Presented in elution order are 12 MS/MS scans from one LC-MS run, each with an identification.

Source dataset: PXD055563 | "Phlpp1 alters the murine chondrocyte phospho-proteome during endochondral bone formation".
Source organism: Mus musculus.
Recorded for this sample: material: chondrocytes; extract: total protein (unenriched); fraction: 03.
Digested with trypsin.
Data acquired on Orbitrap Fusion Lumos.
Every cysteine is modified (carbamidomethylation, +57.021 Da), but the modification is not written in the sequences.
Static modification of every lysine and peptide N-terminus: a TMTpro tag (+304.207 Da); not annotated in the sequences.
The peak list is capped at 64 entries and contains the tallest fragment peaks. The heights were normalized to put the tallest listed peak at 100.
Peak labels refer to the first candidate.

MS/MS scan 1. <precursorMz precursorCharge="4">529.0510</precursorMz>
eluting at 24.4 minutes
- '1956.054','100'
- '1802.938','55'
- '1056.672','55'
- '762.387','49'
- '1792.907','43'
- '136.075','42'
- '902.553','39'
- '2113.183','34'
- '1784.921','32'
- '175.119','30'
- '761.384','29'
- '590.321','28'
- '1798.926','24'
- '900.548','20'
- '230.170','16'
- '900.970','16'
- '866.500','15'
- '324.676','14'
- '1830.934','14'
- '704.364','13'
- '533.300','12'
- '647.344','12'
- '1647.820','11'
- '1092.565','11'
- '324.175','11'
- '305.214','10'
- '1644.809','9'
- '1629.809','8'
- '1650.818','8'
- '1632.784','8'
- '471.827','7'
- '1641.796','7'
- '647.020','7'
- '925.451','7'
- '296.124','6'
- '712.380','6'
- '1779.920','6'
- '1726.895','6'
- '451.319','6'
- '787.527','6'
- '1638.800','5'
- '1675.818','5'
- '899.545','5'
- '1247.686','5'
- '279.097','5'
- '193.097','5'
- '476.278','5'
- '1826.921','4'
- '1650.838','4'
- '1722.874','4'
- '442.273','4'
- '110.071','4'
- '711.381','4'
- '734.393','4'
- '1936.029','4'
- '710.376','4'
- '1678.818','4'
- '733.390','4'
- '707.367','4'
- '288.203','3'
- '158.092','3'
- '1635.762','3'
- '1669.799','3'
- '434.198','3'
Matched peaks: {"y1": 175.119, "y4": 434.198, "y5": 866.500, "b1": 442.273, "b5": 1247.686, "y1-NH3": 158.092, "y7-H2O": 1092.565, "prec": 2113.183, "imm H": 110.071, "cleaved tag": 305.214}
Leading candidate: HKEEDKGSDR, very likely, 90%

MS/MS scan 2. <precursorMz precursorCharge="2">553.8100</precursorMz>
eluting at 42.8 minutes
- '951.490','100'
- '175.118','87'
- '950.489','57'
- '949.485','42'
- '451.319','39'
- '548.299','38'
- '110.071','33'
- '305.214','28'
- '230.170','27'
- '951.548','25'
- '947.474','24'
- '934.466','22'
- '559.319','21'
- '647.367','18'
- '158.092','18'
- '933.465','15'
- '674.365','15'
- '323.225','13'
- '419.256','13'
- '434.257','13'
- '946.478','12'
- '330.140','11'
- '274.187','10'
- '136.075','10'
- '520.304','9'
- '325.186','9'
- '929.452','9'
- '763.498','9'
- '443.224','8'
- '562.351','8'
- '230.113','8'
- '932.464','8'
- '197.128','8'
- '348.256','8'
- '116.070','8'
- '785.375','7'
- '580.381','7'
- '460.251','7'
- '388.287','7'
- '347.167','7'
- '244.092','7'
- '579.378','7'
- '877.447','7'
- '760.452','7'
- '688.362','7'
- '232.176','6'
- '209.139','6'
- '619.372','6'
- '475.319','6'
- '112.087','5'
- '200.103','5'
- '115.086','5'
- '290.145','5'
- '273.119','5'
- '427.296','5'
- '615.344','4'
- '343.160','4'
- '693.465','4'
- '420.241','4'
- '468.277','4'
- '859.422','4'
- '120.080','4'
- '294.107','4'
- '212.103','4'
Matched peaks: {"y1": 175.118, "y2": 290.145, "y3": 347.167, "y4": 460.251, "y5": 559.319, "y6": 688.362, "b1": 419.256, "b2": 548.299, "b3": 647.367, "b4": 760.452, "y1-NH3": 158.092, "y2-NH3": 273.119, "y3-NH3": 330.140, "y4-NH3": 443.224, "a2": 520.304, "a3": 619.372, "imm R-NH3": 112.087, "cleaved tag": 305.214}
Leading candidate: NEVLGDR, near certain, 99%

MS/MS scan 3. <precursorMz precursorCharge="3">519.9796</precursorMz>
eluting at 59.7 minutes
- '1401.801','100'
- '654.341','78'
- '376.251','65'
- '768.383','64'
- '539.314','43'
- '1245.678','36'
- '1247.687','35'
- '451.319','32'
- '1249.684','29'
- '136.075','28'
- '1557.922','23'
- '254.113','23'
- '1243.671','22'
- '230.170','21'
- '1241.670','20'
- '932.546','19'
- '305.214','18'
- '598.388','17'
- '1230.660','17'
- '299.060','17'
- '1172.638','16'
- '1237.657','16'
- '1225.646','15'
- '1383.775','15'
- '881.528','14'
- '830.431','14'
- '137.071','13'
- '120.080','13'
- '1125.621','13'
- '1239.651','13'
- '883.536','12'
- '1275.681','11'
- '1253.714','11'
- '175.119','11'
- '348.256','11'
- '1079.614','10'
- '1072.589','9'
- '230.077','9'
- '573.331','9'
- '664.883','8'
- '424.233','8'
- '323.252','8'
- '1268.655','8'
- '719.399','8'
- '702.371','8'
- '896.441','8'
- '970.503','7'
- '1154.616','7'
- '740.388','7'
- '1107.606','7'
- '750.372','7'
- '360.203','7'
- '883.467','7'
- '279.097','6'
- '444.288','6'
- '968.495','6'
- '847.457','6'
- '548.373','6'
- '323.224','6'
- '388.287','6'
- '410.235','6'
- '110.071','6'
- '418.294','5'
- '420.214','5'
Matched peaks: {"y1": 451.319, "y2": 598.388, "b3": 719.399, "b3²⁺": 360.203, "b4": 847.457, "b4²⁺": 424.233, "b6": 1107.606, "y6-H2O": 1079.614, "b2-NH3": 573.331, "b3-NH3": 702.371, "b4-NH3": 830.431, "prec": 1557.922, "imm F": 120.080, "cleaved tag": 305.214}
Leading candidate: REEQLFK, very likely, 90%

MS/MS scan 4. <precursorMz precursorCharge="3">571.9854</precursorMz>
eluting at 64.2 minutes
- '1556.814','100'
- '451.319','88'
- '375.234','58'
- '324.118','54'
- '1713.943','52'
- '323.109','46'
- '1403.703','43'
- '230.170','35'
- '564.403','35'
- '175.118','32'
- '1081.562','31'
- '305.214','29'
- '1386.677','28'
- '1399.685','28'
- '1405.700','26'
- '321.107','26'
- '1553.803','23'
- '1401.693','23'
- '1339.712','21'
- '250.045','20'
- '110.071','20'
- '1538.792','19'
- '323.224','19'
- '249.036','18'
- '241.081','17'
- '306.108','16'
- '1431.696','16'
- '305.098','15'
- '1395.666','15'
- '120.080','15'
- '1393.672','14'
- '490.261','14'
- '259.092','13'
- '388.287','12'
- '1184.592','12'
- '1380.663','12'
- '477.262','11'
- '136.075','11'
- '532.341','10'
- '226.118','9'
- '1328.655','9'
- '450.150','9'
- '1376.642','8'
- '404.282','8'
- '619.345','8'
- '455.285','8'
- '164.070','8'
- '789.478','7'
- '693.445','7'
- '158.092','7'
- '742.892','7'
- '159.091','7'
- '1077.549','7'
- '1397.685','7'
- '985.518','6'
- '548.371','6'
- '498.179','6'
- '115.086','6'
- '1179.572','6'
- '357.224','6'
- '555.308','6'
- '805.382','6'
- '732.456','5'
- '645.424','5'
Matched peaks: {"y1": 175.118, "y3": 375.234, "y4": 490.261, "y6": 805.382, "y7²⁺": 619.345, "b2": 477.262, "b3²⁺": 455.285, "b6": 1339.712, "y1-NH3": 158.092, "y3-H2O": 357.224, "prec": 1713.943, "imm W": 159.091, "cleaved tag": 305.214}
Leading candidate: GDKWEDLSR, very likely, 90%

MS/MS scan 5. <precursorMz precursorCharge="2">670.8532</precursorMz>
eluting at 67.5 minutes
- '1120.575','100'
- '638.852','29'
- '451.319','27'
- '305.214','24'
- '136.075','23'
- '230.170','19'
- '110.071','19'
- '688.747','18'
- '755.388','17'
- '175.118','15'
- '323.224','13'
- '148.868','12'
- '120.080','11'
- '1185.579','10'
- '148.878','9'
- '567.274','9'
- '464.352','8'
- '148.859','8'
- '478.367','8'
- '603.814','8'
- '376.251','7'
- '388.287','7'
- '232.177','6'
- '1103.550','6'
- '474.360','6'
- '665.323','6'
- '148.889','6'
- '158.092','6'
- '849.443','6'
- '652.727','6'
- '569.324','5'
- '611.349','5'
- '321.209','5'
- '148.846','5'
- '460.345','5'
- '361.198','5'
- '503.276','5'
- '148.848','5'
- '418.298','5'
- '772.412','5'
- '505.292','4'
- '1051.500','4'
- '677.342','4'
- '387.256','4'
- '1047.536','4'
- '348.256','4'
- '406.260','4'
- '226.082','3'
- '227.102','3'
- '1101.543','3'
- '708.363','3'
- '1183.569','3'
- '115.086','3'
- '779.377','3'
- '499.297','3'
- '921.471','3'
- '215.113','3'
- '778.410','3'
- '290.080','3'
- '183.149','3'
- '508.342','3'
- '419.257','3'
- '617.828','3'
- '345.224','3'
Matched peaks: {"y1": 175.118, "y3": 345.224, "b1": 376.251, "b2": 505.292, "b3": 665.323, "b4": 778.410, "b5": 849.443, "y1-NH3": 158.092, "y2-NH3": 215.113, "y5-CH4SO": 499.297, "y7-CH4SO": 772.412, "a1": 348.256, "prec-CH4SO²⁺": 638.852, "cleaved tag": 305.214}
Leading candidate: AECLAM(+15.99)LGR, very likely, 90%

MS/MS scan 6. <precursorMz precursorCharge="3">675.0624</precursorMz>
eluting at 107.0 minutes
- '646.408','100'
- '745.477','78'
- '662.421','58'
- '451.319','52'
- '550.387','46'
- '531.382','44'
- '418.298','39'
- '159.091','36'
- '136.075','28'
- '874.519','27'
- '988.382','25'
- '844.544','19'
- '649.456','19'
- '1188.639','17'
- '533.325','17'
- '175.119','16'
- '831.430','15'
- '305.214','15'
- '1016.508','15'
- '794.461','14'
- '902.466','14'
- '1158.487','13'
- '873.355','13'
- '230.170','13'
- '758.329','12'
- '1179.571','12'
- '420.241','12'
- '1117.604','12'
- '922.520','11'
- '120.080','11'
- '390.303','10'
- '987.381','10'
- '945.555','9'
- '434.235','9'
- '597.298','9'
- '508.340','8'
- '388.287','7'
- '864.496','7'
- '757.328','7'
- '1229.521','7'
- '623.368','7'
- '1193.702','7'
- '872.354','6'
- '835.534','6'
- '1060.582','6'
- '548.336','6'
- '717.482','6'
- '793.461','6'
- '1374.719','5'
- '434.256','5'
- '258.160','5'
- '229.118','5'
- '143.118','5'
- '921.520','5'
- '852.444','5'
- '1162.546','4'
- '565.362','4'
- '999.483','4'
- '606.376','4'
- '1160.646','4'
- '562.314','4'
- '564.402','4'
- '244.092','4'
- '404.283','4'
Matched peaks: {"y1": 451.319, "y2": 550.387, "y3": 649.456, "y4": 835.534, "b1": 420.241, "b2": 533.325, "b3": 646.408, "b4": 745.477, "b5": 874.519, "b6": 945.555, "b7": 1060.582, "b8": 1117.604, "b9": 1188.639, "b10": 1374.719, "y12-H2O²⁺": 793.461, "a4": 717.482, "a9": 1160.646, "int. VE": 229.118, "int. ADG": 244.092, "imm W": 159.091, "cleaved tag": 305.214}
Leading candidate: DILVEADGAWVVK, near certain, 99%
Further peaks fit a co-eluting peptide: LLMMAGIDDCYTSAR/3 at m/z 674.33, with y1 175.119, y4 434.235, b2 531.382, y5 597.298, b3 662.421, y6 757.328, b5 864.496, y7 872.354, b6 921.520, y8 987.381

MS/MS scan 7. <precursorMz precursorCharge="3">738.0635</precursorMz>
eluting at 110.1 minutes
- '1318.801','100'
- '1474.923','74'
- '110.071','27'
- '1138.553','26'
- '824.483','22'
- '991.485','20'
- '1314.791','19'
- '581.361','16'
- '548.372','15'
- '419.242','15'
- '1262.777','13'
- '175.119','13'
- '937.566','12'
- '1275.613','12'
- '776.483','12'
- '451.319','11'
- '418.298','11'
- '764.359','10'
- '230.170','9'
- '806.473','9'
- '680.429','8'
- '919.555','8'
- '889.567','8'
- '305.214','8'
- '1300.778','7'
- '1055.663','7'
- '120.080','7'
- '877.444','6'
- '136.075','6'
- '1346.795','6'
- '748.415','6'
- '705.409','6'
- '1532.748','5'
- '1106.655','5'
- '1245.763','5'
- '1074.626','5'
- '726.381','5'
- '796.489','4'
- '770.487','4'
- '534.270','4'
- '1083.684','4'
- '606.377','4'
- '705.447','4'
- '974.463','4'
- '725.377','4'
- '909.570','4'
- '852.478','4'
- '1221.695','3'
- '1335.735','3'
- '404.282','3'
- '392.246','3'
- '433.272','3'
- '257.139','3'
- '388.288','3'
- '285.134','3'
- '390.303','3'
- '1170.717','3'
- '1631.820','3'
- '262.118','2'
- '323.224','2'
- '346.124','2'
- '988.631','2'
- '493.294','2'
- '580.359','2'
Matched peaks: {"y1": 175.119, "y3": 419.242, "y4": 534.270, "y6": 764.359, "y7": 877.444, "y8": 991.485, "y9": 1138.553, "y10": 1275.613, "y13": 1532.748, "y14": 1631.820, "b1": 418.298, "b2": 581.361, "b3": 680.429, "b5": 824.483, "b6": 937.566, "b7": 1074.626, "b8": 1221.695, "b9": 1335.735, "y8-NH3": 974.463, "b5-H2O": 806.473, "b6-H2O": 919.555, "a1": 390.303, "a5": 796.489, "a6": 909.570, "int. HF-CO": 257.139, "int. FN": 262.118, "int. HF": 285.134, "int. TED": 346.124, "imm H": 110.071, "imm F": 120.080, "imm Y": 136.075, "cleaved tag": 305.214}
Leading candidate: LYVGSLHFNITEDMLR, near certain, 99%
Further peaks fit a co-eluting peptide: STLVAIVVGVGR/2 at m/z 737.97, with b2 493.294, b3 606.377, b4 705.447, y8 770.487, b5 776.483, b6 889.567, b7 988.631, y11 1083.684

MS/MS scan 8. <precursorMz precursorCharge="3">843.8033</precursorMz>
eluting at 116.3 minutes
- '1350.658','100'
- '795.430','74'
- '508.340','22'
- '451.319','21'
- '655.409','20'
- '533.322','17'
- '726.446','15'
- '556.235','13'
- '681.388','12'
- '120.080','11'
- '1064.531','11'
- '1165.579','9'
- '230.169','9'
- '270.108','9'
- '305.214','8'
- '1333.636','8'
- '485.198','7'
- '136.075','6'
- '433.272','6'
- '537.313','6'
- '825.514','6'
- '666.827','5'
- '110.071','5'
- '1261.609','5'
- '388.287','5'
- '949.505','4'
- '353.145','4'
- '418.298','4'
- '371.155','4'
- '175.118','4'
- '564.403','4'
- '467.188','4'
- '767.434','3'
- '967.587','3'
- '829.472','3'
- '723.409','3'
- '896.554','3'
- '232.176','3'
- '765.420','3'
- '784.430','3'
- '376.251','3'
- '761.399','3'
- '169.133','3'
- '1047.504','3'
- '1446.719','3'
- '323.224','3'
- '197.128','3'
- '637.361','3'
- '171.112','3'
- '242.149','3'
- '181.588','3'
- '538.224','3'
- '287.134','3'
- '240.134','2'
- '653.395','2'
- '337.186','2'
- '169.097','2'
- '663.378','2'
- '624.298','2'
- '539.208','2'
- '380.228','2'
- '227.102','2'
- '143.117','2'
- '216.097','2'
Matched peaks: {"y1": 451.319, "y2": 508.340, "y3": 655.409, "y4": 726.446, "y5": 825.514, "y6": 896.554, "y7": 967.587, "b1": 433.272, "b3": 681.388, "b4": 795.430, "b6": 949.505, "b7": 1064.531, "b8": 1165.579, "b10": 1350.658, "b3-H2O": 663.378, "b7-NH3": 1047.504, "b9-H2O": 1261.609, "b10-NH3": 1333.636, "b11-NH3": 1446.719, "a3": 653.395, "a4": 767.434, "int. VA-CO": 143.117, "int. VA": 171.112, "int. TN": 216.097, "int. VAA": 242.149, "int. PGD": 270.108, "int. TNA": 287.134, "int. PGDT": 371.155, "int. PGDTN": 485.198, "int. PGDTNA": 556.235, "imm F": 120.080, "cleaved tag": 305.214}
Leading candidate: QTFNPGDTNALVAAVAFGK, near certain, 99%

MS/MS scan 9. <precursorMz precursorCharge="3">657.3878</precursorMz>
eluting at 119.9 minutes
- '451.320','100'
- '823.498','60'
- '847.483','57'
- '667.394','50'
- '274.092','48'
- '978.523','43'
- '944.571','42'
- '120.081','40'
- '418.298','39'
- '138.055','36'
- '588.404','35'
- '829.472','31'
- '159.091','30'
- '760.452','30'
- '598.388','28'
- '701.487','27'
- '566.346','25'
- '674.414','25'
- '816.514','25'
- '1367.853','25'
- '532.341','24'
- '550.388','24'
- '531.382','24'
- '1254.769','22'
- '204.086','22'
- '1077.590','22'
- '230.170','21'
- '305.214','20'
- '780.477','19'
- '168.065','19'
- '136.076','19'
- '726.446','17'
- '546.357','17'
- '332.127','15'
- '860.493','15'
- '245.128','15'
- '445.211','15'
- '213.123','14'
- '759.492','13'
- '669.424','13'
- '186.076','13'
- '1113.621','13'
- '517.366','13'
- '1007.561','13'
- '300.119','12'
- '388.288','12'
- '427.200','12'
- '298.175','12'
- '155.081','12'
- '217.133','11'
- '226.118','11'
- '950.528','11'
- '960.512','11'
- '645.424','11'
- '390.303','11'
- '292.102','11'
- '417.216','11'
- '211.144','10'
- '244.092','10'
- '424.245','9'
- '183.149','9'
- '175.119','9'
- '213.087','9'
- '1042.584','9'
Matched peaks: {"y1": 451.320, "y2": 566.346, "y3": 667.394, "y4": 780.477, "b2": 532.341, "b3": 645.424, "b4": 760.452, "b5": 847.483, "b6": 978.523, "b7": 1077.590, "b5-H2O": 829.472, "b6-H2O": 960.512, "a6": 950.528, "cleaved tag": 305.214}
Leading candidate: NLLDSMVLITDK, very likely, 95%
Further peaks fit a co-eluting peptide: IIGLDQVAGMSETALPGAFK/4 at m/z 657.37, with b2 531.382, b3 588.404, y2 598.388, y3 669.424, b4 701.487, y4 726.446, b5 816.514, y5 823.498, b6 944.571

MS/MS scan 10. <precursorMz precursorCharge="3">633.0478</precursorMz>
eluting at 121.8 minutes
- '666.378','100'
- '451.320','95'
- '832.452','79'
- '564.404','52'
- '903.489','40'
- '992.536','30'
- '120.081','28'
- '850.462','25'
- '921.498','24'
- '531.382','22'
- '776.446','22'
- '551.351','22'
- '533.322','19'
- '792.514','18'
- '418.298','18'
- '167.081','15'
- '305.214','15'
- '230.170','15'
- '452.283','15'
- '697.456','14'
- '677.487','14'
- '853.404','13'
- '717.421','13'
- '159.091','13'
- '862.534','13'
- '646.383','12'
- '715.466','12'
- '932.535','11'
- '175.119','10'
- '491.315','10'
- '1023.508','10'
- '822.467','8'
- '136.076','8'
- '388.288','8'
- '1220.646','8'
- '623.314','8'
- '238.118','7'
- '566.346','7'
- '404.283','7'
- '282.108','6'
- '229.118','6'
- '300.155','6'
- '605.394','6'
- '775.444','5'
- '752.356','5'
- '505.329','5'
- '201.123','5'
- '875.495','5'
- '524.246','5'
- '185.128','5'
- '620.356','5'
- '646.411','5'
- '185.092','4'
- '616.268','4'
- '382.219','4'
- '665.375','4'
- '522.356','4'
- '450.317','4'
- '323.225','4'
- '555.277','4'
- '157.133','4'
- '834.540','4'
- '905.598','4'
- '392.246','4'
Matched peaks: {"y1": 451.320, "y2": 564.404, "y3": 677.487, "y4": 792.514, "y5": 905.598, "b1": 452.283, "b2": 551.351, "b3": 666.378, "b5": 850.462, "b6": 921.498, "b7": 992.536, "b9": 1220.646, "b5-H2O": 832.452, "b6-H2O": 903.489, "a5": 822.467, "int. AL-CO": 157.133, "int. PS-H2O": 167.081, "int. PS": 185.092, "int. AL": 185.128, "int. LD-CO": 201.123, "int. LD": 229.118, "int. ALD": 300.155, "int. PSAALD": 555.277, "imm F": 120.081, "cleaved tag": 305.214}
Leading candidate: FVDPSAALDLLK, near certain, 99%

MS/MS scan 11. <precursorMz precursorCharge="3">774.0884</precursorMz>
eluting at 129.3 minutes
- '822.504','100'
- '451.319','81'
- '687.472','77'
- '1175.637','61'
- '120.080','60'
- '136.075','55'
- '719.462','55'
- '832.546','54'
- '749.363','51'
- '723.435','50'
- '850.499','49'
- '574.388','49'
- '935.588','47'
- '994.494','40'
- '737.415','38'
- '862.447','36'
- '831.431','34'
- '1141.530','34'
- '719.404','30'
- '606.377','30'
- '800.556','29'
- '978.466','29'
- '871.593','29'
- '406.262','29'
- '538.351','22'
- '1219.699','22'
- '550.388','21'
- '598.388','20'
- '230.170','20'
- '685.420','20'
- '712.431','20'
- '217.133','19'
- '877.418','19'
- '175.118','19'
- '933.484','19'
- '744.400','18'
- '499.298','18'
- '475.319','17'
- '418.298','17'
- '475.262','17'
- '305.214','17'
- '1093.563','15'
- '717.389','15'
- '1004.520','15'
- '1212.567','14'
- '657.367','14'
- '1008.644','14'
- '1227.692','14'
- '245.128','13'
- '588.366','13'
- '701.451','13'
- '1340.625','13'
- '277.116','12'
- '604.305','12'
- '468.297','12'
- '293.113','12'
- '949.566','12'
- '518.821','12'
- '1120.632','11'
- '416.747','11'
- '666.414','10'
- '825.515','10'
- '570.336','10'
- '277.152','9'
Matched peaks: {"y1": 175.118, "y5": 499.298, "y6": 570.336, "y7": 657.367, "y8": 744.400, "y9": 831.431, "y10": 994.494, "y11": 1093.563, "b1": 406.262, "b3": 666.414, "b4": 723.435, "b5": 822.504, "b6": 935.588, "b8": 1227.692, "imm F": 120.080, "imm Y": 136.075, "cleaved tag": 305.214}
Leading candidate: TLFGVLYEVYSSSAGPAVR, near certain, 99%
Further peaks fit a co-eluting peptide: TPFSLVGNVFELNFK/3 at m/z 774.11, with y1 451.319, y2 598.388, y3 712.431, b4 737.415, y4 825.515, b5 850.499, b6 949.566, b8 1120.632, b9 1219.699

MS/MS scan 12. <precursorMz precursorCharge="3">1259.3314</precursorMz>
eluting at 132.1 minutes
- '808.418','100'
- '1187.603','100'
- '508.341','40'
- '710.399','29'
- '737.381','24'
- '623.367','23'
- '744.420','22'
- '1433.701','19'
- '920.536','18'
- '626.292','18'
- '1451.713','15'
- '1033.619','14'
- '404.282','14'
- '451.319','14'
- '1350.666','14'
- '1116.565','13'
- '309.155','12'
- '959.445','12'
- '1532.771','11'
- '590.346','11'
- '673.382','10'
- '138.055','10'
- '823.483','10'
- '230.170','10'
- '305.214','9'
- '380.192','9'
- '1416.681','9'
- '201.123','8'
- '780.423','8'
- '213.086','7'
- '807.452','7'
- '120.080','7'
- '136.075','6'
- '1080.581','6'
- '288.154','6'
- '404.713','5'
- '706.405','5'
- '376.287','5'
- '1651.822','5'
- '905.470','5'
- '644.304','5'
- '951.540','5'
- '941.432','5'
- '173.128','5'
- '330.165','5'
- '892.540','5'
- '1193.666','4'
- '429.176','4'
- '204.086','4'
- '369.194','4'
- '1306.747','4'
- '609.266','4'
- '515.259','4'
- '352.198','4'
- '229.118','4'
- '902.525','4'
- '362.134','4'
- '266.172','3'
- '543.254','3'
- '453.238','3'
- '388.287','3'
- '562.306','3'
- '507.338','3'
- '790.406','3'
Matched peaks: {"y1": 451.319, "y2": 508.341, "b1": 404.282, "b3": 590.346, "b4": 737.381, "b5": 808.418, "b6": 905.470, "b8": 1116.565, "b9": 1187.603, "b10": 1350.666, "b11": 1451.713, "b13": 1651.822, "b4-CH4SO": 673.382, "b5-CH4SO": 744.420, "b5-H2O": 790.406, "b11-H2O": 1433.701, "b12-H2O": 1532.771, "a1": 376.287, "a5": 780.423, "int. TV-CO": 173.128, "int. TV": 201.123, "int. DL": 229.118, "int. PPN": 309.155, "int. TDL": 330.165, "int. APPN": 380.192, "int. PPNAY": 543.254, "int. PPNAYT": 644.304, "imm Y": 136.075, "cleaved tag": 305.214}
Leading candidate: VGEM(+15.99)APPNAYTVTDLVEYSIIIEQLSNGK, very likely, 90%